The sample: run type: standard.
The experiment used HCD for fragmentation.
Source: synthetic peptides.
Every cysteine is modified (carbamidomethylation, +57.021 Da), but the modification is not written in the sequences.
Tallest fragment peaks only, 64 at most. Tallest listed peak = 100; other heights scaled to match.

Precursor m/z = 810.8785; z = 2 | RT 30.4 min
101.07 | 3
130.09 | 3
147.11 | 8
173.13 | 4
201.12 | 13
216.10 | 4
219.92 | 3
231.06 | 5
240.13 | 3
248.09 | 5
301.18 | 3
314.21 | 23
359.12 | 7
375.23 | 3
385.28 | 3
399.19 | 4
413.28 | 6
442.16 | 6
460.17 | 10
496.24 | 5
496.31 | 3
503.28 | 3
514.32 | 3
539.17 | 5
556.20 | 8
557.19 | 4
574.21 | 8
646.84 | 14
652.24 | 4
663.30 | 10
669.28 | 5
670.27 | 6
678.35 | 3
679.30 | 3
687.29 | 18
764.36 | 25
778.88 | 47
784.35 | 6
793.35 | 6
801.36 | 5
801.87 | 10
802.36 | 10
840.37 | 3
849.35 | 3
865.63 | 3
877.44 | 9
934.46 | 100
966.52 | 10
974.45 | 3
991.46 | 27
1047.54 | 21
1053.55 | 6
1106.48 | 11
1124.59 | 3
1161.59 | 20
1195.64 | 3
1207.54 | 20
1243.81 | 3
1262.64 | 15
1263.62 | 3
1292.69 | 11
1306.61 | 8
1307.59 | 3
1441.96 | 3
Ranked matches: {"DDQTNIGLTCQEVK": "99%"}
Monoisotopic mass: 1619.7461 Da
Mass error: -2.3 ppm
Share of listed intensity explained: 51%
Bond coverage: 9 of 13
Neutral mass: 1619.742 Da
Order taken from the database: T9-C10, Q11-V13
What each peak is: [(934.46, "y8"), (764.36, "y6"), (1047.54, "y9"), (1161.59, "y10"), (687.29, "b6"), (1262.64, "y11"), (802.36, "parent-NH3++"), (460.17, "b4"), (801.87, "parent-H2O++"), (877.44, "y7"), (147.11, "y1"), (556.20, "b5-H2O"), (574.21, "b5"), (359.12, "b3"), (670.27, "b6-NH3"), (442.16, "b4-H2O"), (231.06, "b2"), (669.28, "b6-H2O"), (216.10, "TN internal"), (557.19, "b5-NH3"), (503.28, "y4"), (130.09, "y1-NH3"), (101.07, "immonium Q"), (840.37, "b8-NH3")]